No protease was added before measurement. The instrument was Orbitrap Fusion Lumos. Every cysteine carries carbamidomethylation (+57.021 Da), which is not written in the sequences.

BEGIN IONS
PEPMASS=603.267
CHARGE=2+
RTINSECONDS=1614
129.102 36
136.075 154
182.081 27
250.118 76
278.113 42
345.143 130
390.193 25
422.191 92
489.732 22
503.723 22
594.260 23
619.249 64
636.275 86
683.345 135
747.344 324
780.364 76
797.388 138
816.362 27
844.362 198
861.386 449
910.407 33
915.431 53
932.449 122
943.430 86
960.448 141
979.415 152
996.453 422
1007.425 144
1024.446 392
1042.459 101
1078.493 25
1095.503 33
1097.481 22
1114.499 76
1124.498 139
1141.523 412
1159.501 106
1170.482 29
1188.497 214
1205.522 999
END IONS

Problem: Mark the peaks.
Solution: 182.08 y1, 345.14 y2, 619.25 b5, 747.34 b6, 861.39 b7, 1024.45 b8, 683.35 b6-CH4SO, 797.39 b7-CH4SO, 844.36 b7-NH3, 422.19 b7-H2O²⁺, 960.45 b8-CH4SO, 1007.43 b8-NH3, 503.72 b8-H2O²⁺, 996.45 a8, 594.26 parent-H2O²⁺, 1205.52 parent, 136.08 imm Y

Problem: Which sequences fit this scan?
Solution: M[+15.9949]ARDEKNYY [very high, 99%]